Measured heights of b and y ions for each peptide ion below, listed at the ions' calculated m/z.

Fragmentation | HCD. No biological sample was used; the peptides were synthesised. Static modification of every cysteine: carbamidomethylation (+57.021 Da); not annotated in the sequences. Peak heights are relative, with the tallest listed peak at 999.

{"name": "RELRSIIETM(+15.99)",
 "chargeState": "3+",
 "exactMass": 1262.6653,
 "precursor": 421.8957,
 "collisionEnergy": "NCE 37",
 "peakList": [[166.053,999,"y1"],[267.101,130,"y2"],[278.172,290,"b4(2+)"],[286.151,170,"b2"],[321.688,490,"b5(2+)"],[378.230,669,"b6(2+)"],[399.235,100,"b3"],[434.772,490,"b7(2+)"],[499.293,769,"b8(2+)"],[549.817,30,"b9(2+)"],[555.336,20,"b4"],[755.452,50,"b6"],[868.536,20,"b7"]]}

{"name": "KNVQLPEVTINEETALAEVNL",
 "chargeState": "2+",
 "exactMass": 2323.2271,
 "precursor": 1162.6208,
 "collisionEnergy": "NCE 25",
 "peakList": [[246.145,175,"y2"],[342.214,50,"b3"],[345.213,175,"y3"],[470.272,125,"b4"],[474.256,125,"y4"],[545.293,200,"y5"],[583.356,999,"b5"],[680.409,25,"b6"],[729.414,50,"y7"],[747.894,50,"b13(2+)"],[798.417,100,"b14(2+)"],[809.452,100,"b7"],[833.936,375,"b15(2+)"],[890.478,450,"b16(2+)"],[908.520,425,"b8"],[925.997,500,"b17(2+)"],[990.518,799,"b18(2+)"],[1009.568,125,"b9"],[1040.052,425,"b19(2+)"],[1088.547,50,"y10"],[1097.073,275,"b20(2+)"],[1122.652,250,"b10"],[1202.590,50,"y11"],[1236.695,50,"b11"],[1365.737,50,"b12"]]}

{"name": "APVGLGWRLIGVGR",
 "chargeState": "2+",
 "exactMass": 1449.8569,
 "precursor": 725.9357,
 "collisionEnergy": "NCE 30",
 "peakList": [[169.097,539,"b2"],[175.119,999,"y1"],[232.140,270,"y2"],[268.166,240,"b3"],[325.187,280,"b4"],[388.230,390,"y4"],[438.271,280,"b5"],[501.314,100,"y5"],[507.304,70,"y9(2+)"],[560.835,110,"b11(2+)"],[592.357,140,"y11(2+)"],[610.369,110,"b12(2+)"],[614.398,420,"y6"],[638.880,90,"b13(2+)"],[690.417,280,"y13(2+)"],[837.473,210,"b8"],[1063.641,260,"b10"],[1219.731,100,"b12"],[1276.752,460,"b13"]]}